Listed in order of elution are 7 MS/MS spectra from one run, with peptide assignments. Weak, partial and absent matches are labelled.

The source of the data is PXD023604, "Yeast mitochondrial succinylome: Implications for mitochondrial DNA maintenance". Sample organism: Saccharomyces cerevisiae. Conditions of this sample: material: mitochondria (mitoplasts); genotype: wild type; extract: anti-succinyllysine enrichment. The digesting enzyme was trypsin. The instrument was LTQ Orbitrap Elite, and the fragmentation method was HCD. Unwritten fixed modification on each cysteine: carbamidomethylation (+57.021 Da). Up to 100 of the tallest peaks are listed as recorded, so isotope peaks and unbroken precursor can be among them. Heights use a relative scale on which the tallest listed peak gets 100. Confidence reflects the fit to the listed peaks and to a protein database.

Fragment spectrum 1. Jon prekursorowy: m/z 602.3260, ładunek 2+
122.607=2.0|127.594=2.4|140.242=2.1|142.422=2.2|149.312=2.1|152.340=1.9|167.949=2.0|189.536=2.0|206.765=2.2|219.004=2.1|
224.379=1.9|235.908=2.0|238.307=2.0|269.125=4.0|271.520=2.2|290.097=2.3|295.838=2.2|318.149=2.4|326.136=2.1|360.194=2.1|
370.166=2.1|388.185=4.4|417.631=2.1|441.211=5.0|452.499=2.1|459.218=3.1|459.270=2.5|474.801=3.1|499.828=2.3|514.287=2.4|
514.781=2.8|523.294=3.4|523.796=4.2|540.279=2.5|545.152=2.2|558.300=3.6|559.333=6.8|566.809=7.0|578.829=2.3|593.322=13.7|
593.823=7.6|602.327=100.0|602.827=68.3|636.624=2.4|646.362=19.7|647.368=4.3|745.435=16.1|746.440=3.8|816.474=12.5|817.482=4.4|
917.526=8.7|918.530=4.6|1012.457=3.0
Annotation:
559.333 y5
646.362 y6 +S
745.435 y7 +V
816.474 y8 +A
917.526 y9 +T
459.270 y9++
523.294 y10++ +Q
566.809 y11++ +S
388.185 b4
459.218 b5 +A
514.287 y10-H2O++
514.781 y10-NH3++
558.300 y11-NH3++
269.125 b3-H2O
441.211 b5-H2O
540.279 b6-H2O
593.322 prec-H2O++
602.327 prec++
523.796 y10++ iso1
593.823 prec-H2O++ iso1
602.827 prec++ iso1
647.368 y6 iso1
746.440 y7 iso1
817.482 y8 iso1
918.530 y9 iso1
Sequences that fit:
  ASQTAVSAANRK	high, 99%

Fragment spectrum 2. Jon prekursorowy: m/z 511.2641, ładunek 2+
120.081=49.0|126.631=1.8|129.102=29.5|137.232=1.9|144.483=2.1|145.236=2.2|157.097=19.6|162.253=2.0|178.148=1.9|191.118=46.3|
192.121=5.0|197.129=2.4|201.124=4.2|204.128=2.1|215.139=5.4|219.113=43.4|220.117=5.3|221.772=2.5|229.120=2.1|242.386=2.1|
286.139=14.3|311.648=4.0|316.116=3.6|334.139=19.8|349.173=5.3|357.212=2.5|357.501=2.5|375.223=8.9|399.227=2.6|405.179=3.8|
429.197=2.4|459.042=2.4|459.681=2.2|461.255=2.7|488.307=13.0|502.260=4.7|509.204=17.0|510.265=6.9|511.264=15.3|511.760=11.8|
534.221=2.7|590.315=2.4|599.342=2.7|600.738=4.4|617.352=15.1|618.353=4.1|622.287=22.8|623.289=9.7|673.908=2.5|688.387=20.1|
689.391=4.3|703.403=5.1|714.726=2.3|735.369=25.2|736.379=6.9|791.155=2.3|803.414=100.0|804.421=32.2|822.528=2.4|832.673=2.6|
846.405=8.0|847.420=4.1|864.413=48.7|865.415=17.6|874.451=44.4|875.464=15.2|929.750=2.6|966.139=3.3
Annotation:
375.223 y2 +K[Succinyl]K
488.307 y3 +L
617.352 y4 +E
688.387 y5 +A
803.414 y6 +D
874.451 y7 +A
219.113 b2 +FA
334.139 b3 +D
405.179 b4 +A
534.221 b5 +E
129.102 y1-H2O
357.212 y2-H2O
599.342 y4-H2O
191.118 a2
502.260 prec-H2O++
511.264 prec++
316.116 DAE internal
429.197 DAEL internal
120.081 immonium F
192.121 a2 iso1
220.117 b2 iso1
618.353 y4 iso1
689.391 y5 iso1
804.421 y6 iso1
Sequences that fit:
  FADAELK[Succinyl]K	fairly high, 85%
  something else	very low, 15%

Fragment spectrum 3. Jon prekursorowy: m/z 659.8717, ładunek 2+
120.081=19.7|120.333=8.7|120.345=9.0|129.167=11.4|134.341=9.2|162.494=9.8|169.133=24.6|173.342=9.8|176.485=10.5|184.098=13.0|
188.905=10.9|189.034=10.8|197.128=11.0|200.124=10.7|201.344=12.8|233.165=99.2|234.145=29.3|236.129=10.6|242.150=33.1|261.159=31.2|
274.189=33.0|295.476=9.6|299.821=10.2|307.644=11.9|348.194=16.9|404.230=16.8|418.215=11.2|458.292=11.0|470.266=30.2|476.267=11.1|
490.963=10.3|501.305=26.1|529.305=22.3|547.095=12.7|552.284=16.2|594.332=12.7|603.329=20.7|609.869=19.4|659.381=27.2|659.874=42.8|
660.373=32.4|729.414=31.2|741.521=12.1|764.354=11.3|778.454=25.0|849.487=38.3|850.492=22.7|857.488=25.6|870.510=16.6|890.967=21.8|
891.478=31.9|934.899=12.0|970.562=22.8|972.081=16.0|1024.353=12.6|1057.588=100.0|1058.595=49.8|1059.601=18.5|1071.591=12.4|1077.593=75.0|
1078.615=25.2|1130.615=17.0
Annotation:
274.189 y2 +VR
552.284 y4 +YD
778.454 y6 +II
849.487 y7 +A
1077.593 y8 +K[Succinyl]
603.329 y9++ +Q
242.150 b2 +LQ
470.266 b3 +K[Succinyl]
594.332 y9-H2O++
659.874 prec++
660.373 prec++ iso1
850.492 y7 iso1
Sequences that fit:
  LQK[Succinyl]AIIYDVR	fairly high, 90%

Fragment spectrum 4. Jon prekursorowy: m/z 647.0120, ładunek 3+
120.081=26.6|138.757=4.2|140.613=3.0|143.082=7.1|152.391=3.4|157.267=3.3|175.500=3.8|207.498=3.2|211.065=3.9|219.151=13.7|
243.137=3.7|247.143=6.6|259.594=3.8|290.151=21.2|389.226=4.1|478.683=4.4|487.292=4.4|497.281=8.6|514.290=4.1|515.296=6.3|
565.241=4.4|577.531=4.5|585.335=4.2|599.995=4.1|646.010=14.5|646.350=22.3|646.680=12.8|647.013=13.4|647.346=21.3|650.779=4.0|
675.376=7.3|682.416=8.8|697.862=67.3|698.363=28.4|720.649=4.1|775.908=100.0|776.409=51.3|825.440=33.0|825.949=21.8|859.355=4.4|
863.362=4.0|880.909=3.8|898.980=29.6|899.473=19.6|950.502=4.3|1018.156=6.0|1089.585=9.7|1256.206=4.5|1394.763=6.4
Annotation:
697.862 y11++
775.908 y13++ +GV
825.440 y14++ +V
898.980 y15++ +F
143.082 b2 +AA
290.151 b3 +F
389.226 b4 +V
675.376 b13++
1089.585 b11-H2O
647.013 prec+++
219.151 FV-CO internal
243.137 LE internal
247.143 FV internal
120.081 immonium F
647.346 prec+++ iso1
698.363 y11++ iso1
776.409 y13++ iso1
Sequences that fit:
  AAFVGVPHEKALELTEK[Succinyl]	low, 40%
  something else	low, 60%

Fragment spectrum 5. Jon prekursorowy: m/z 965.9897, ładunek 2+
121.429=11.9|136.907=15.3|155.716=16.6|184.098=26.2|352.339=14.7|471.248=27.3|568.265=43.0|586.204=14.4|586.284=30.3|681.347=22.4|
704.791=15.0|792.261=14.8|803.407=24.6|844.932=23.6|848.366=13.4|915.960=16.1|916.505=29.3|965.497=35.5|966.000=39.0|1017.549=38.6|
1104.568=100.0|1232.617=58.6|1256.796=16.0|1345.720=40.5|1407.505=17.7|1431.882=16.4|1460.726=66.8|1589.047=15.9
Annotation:
803.407 y7
916.505 y8 +L
1017.549 y9 +T
1104.568 y10 +S
1232.617 y11 +Q
1345.720 y12 +L
1460.726 y13 +D
844.932 y14++ +K[Succinyl]
471.248 b3 +ELK[Succinyl]
586.284 b4 +D
568.265 b4-H2O
681.347 b5-H2O
966.000 prec++
Sequences that fit:
  ELK[Succinyl]DLQSTLDNIQSAR	low, 40%
  something else	low, 60%

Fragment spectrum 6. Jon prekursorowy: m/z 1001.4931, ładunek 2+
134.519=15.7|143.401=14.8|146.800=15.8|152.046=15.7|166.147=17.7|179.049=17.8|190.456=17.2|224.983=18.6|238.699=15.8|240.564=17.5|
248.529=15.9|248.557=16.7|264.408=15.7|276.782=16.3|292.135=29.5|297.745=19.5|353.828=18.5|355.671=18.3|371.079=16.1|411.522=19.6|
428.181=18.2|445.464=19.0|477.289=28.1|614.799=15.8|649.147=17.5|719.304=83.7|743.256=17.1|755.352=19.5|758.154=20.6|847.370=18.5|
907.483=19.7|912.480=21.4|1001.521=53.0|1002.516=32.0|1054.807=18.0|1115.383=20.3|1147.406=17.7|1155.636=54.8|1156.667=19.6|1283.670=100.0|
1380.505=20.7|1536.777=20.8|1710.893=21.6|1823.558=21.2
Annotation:
179.049 y1 +C
292.135 y2 +L
719.304 y6
847.370 y7 +Q
1155.636 b11
1283.670 b12 +Q
1710.893 b16
912.480 b17++ +L
428.181 QPDS internal
Sequences that fit:
  KFFISGGFATVQPDSQLC	low, 60%
  something else	low, 40%

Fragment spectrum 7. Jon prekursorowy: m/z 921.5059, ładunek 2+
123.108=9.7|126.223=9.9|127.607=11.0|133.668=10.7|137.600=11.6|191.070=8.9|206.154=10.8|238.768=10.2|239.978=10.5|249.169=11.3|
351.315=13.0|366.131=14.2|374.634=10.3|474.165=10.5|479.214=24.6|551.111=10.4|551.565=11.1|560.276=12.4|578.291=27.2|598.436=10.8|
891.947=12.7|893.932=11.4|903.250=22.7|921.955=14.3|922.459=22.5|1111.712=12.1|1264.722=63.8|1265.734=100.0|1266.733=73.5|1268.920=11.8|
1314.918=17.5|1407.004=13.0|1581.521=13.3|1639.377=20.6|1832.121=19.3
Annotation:
1264.722 y11
366.131 b3 +SYD
479.214 b4 +L
578.291 b5 +V
560.276 b5-H2O
Sequences that fit:
  SYDLVPAPAVIEK[Succinyl]ALR	low, 40%
  something else	low, 60%